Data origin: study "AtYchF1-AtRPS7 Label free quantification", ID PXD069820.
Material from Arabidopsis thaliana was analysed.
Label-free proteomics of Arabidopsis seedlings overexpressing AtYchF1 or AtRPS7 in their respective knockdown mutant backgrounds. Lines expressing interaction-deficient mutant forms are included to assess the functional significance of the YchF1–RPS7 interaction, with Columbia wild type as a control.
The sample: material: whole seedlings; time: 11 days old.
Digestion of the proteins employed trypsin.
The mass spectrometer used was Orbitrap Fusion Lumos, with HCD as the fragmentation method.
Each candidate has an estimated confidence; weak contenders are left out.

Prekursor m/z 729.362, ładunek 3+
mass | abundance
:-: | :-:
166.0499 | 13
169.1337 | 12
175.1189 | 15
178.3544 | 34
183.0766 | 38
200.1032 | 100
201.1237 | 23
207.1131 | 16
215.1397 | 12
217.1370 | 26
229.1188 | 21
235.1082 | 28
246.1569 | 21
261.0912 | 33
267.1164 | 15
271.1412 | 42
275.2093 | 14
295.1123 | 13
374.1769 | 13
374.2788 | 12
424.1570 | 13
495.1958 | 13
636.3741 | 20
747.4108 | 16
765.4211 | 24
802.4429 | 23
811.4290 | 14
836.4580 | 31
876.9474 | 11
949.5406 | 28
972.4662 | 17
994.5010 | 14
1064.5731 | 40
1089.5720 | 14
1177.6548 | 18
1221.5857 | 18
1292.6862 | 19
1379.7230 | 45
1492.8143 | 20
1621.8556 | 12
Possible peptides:
- AQAYMELSDLDLAEFDVKK 99%
Share of listed intensity explained: 76%
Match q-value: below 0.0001
Measured neutral mass: 2185.064 Da
Residues the ladder does not order: A1-Q2, F15-D16
Assignments: 275.2093 [y2 +KK], 374.2788 [y3 +V], 636.3741 [y5 +FD], 765.4211 [y6 +E], 836.4580 [y7 +A], 949.5406 [y8 +L], 1064.5731 [y9 +D], 1177.6548 [y10 +L], 1292.6862 [y11 +D], 1379.7230 [y12 +S], 1492.8143 [y13 +L], 1621.8556 [y14 +E], 811.4290 [y14++], 876.9474 [y15++ +M], 200.1032 [b2 +AQ], 271.1412 [b3 +A], 747.4108 [y6-H2O], 183.0766 [b2-NH3], 201.1237 [int. LS], 207.1131 [int. AY-CO], 229.1188 [int. DL], 235.1082 [int. AY], 261.0912 [int. ME], 267.1164 [int. YM-CO], 295.1123 [int. YM], 374.1769 [int. MEL], 424.1570 [int. YME], 495.1958 [int. AYME]